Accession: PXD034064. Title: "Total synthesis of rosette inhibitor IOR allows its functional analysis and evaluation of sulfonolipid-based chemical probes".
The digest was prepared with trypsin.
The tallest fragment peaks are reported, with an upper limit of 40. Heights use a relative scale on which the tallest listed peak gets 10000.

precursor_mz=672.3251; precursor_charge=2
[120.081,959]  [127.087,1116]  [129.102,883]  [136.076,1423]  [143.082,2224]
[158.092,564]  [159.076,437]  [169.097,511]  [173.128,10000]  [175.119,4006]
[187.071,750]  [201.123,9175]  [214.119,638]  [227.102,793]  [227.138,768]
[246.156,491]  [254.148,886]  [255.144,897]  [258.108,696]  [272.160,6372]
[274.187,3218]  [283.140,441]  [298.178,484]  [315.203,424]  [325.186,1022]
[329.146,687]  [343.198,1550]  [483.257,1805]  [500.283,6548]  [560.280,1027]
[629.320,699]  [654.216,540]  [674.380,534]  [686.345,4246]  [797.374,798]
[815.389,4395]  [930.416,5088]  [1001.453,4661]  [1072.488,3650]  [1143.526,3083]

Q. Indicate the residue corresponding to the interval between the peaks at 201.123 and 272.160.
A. Here the gap is 71.037, a match for alanine (A) with its residue mass of 71.037.

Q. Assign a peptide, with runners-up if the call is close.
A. SLAAADEGEPEVR
Assignment confidence: high
Also possible: n/a

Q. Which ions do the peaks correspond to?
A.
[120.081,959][unassigned]  [127.087,1116][unassigned]  [129.102,883][unassigned]  [136.076,1423][unassigned]  [143.082,2224][int(AA)]
[158.092,564][y1-NH3]  [159.076,437][int(AD-CO)]  [169.097,511][unassigned]  [173.128,10000][a2]  [175.119,4006][y1]
[187.071,750][int(AD)]  [201.123,9175][b2]  [214.119,638][int(AAA)]  [227.102,793][int(EP)]  [227.138,768][unassigned]
[246.156,491][unassigned]  [254.148,886][b3-H2O]  [255.144,897][unassigned]  [258.108,696][int(AAD)]  [272.160,6372][b3]
[274.187,3218][y2]  [283.140,441][unassigned]  [298.178,484][unassigned]  [315.203,424][a4]  [325.186,1022][b4-H2O]
[329.146,687][int(AAAD)]  [343.198,1550][b4]  [483.257,1805][y4-NH3]  [500.283,6548][y4]  [560.280,1027][unassigned]
[629.320,699][y5]  [654.216,540][unassigned]  [674.380,534][unassigned]  [686.345,4246][y6]  [797.374,798][y7-H2O]
[815.389,4395][y7]  [930.416,5088][y8]  [1001.453,4661][y9]  [1072.488,3650][y10]  [1143.526,3083][y11]

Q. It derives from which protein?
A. non-specific serine/threonine protein kinase (PTSG_06380, F2UCR2, Salpingoeca rosetta), residues 371 to 383.

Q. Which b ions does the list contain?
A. b2, b3 and b4.

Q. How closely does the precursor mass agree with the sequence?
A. -0.6 ppm, based on a calculated m/z of 672.3255.

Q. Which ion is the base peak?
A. The peak at m/z 173.128 belongs to a2, i.e. the first 2 residues (SL), charge 1+, minus CO.